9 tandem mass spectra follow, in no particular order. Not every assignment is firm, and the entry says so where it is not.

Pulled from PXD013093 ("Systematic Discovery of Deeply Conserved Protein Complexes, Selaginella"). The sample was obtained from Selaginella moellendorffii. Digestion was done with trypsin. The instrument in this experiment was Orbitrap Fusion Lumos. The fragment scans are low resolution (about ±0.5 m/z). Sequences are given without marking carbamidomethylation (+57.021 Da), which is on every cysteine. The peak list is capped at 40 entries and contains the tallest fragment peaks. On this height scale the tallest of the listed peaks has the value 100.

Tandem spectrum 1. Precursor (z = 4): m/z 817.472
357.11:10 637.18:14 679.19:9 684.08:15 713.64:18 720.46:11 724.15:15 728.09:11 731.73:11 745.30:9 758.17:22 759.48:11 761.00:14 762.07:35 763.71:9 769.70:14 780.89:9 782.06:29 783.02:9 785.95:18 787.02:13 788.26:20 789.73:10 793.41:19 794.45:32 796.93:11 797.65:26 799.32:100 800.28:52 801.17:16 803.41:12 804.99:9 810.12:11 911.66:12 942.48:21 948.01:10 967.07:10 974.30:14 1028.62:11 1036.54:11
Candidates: unassigned

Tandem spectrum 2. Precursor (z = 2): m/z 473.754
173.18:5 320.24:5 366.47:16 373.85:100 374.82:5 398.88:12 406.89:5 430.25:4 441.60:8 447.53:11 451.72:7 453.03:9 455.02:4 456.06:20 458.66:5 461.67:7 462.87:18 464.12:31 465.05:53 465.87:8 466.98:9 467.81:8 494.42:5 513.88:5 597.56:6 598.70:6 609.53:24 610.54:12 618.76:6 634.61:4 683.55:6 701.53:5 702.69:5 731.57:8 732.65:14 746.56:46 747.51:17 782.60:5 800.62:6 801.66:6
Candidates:
1) SIHDFTVK	fairly confident
Mods: none; Intensity explained: 54%; Order not shown by the fragments: S1-I2, F5-T6
Labelled peaks: {"a2": 173.18, "b3-H2O": 320.24, "y6^2": 373.85, "parent-H2O^2": 465.05, "y4": 494.42, "y5": 609.53, "y5 iso1": 610.54, "b6-H2O": 683.55, "b6": 701.53, "y6": 746.56, "y6 iso1": 747.51, "b7-H2O": 782.60, "b7": 800.62}

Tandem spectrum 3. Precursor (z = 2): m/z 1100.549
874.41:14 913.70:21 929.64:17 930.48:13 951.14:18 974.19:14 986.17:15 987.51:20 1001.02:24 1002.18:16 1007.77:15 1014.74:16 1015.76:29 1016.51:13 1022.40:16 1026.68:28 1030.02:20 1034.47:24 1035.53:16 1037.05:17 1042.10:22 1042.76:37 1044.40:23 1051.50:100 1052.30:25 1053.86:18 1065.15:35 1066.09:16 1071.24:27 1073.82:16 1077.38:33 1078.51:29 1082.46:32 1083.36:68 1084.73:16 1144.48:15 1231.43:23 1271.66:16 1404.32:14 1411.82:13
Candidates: no confident match

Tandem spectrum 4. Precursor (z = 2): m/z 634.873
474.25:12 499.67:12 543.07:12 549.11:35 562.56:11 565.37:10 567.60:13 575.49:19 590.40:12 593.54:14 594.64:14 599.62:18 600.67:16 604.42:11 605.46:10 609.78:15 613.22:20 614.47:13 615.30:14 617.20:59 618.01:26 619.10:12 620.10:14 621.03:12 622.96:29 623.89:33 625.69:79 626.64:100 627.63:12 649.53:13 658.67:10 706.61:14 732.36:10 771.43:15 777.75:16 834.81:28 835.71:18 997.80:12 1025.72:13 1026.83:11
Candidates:
1) ATVYGALIVHPK	fairly confident
Mods: none; Intensity explained: 30%; Order not shown by the fragments: Y4-G5, I8-H10, P11-K12
Labelled peaks: {"y9^2": 499.67, "y10^2": 549.11, "y5-H2O": 575.49, "y5": 593.54, "y11^2": 599.62, "parent-H2O^2": 625.69, "y6": 706.61, "y7": 777.75, "y9": 997.80, "b10": 1025.72, "b10 iso1": 1026.83}

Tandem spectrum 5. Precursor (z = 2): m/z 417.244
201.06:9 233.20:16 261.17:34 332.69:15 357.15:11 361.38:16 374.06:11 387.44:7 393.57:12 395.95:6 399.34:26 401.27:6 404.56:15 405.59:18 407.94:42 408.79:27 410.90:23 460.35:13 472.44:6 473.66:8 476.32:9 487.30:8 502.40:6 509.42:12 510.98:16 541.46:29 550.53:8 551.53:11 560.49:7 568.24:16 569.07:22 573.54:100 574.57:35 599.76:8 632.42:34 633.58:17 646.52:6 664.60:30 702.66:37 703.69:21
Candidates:
1) MEIVLTK	tentative
Labelled peaks: {"a2": 233.20, "b2": 261.17, "y3": 361.38, "b3": 374.06, "parent-H2O^2": 407.94, "y4": 460.35, "y5": 573.54, "y5 iso1": 574.57, "y6": 702.66, "y6 iso1": 703.69}

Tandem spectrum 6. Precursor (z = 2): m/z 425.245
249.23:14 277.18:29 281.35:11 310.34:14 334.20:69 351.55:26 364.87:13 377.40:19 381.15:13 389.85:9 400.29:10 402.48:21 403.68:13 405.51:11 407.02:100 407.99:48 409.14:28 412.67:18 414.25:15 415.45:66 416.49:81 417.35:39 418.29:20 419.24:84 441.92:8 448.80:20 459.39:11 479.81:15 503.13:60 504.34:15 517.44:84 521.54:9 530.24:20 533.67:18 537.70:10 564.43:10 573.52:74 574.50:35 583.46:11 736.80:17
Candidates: unidentified

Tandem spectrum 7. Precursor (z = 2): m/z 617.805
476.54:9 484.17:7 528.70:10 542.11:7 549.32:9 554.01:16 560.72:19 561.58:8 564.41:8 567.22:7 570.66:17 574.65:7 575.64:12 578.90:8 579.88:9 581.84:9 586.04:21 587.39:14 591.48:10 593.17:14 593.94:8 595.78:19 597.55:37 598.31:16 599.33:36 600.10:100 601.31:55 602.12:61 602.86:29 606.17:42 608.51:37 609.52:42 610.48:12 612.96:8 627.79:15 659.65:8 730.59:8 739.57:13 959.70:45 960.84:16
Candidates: no peptide assigned

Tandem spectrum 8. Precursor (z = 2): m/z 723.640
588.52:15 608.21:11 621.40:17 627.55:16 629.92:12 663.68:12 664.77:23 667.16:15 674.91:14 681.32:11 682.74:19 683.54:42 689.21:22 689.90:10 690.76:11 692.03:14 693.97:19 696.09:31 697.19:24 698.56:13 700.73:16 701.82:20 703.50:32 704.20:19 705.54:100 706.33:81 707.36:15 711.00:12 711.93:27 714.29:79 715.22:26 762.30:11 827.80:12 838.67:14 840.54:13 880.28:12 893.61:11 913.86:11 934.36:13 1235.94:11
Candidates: not identified

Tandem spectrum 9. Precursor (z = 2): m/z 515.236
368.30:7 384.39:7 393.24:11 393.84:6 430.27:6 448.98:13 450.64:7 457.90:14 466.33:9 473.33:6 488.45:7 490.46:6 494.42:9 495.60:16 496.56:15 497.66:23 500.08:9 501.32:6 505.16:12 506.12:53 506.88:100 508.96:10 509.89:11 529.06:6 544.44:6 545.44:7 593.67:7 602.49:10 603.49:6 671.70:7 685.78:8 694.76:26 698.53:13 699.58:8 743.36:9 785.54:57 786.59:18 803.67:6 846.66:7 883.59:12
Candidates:
1) DESWEHVK	leaning
Labelled peaks: {"y7^2": 457.90, "y4-H2O": 494.42, "parent-H2O^2": 506.12, "y5": 698.53, "y5 iso1": 699.58, "y6": 785.54, "y6 iso1": 786.59, "b7": 883.59}